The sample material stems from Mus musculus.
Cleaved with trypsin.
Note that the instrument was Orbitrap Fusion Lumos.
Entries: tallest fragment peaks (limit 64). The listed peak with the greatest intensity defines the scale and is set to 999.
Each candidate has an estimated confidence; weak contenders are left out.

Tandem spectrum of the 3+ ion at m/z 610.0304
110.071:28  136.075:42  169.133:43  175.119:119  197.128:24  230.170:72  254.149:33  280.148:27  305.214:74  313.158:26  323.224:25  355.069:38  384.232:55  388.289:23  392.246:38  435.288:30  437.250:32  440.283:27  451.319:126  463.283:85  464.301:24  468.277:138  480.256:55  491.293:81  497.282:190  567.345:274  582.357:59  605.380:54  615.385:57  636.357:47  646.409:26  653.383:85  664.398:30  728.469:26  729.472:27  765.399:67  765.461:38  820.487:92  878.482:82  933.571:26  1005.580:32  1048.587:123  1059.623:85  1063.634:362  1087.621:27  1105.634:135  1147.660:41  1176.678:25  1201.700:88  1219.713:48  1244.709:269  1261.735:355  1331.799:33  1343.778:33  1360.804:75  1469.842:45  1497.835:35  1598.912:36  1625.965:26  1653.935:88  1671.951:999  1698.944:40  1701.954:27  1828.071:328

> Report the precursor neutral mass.
Neutral mass: 1827.069 Da; formula: (m/z − 1.00728) × 3.

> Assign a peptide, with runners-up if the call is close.
(+304.21)-YVPVGLLERPPQR (prob. 0.99)

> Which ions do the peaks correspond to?
y11	1261.74
prec	1828.07
b2	567.35
y11-NH3	1244.71
y4	497.28
b1	468.28
y9-NH3	1048.59
y1	175.12
b5	820.49
y5	653.38
y7-NH3	878.48
y12	1360.80
intact tag	305.21
y6-NH3	765.40
y4-NH3	480.26
y5-NH3	636.36
imm. Y	136.08
y10-NH3	1147.66
int. PVG	254.15
b9	1331.80
y12-NH3	1343.78
b3	664.40
a1	440.28
b6	933.57

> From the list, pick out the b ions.
b1, b2, b3, b5, b6 and b9.